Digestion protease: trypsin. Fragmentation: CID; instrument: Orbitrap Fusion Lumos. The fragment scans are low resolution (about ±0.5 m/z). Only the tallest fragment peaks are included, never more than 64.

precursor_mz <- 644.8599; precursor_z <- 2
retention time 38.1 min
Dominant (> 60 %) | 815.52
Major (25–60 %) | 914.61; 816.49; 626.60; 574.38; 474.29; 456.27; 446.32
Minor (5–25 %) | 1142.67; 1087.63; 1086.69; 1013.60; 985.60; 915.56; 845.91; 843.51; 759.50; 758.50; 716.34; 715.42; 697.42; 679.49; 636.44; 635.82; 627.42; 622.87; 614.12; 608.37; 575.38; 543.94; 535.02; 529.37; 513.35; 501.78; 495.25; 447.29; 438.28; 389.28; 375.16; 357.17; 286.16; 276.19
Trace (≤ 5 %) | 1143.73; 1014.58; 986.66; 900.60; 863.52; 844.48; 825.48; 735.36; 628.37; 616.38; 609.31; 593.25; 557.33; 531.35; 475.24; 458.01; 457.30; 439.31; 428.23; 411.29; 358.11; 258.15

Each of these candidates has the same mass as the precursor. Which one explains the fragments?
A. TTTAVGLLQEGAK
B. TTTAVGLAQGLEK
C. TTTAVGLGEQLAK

Which one? B, TTTAVGLAQGLEK. Matched b and y ions per candidate: 12 for A, 19 for B and 11 for C.

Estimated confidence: 0.99
Identified fragments:
* 258.15 = y2-H2O+
* 276.19 = y2+ or a3+
* 286.16 = b3-H2O+
* 357.17 = b4-H2O+
* 358.11 = b4-H2O+ isotope
* 375.16 = b4+
* 389.28 = y3+
* 428.23 = y4-H2O+
* 446.32 = y4+
* 447.29 = y4+ isotope
* 456.27 = b5-H2O+
* 458.01 = y9++
* 474.29 = b5+
* 475.24 = b5+ isotope
* 513.35 = b6-H2O+
* 531.35 = b6+
* 535.02 = y11-H2O++
* 543.94 = y11++
* 557.33 = y5-NH3+
* 574.38 = y5+
* 575.38 = y5+ isotope
* 616.38 = a7+
* 635.82 = precursor-H2O++
* 697.42 = b8-H2O+
* 715.42 = b8+
* 716.34 = b8+ isotope
* 758.50 = y7+
* 759.50 = y7+ isotope
* 815.52 = y8+
* 816.49 = y8+ isotope
* 825.48 = b9-H2O+
* 843.51 = b9+
* 844.48 = b9+ isotope
* 900.60 = b10+
* 914.61 = y9+
* 915.56 = y9+ isotope
* 1013.60 = b11+
* 1014.58 = b11+ isotope
* 1086.69 = y11+
* 1087.63 = y11+ isotope
* 1142.67 = b12+
* 1143.73 = b12+ isotope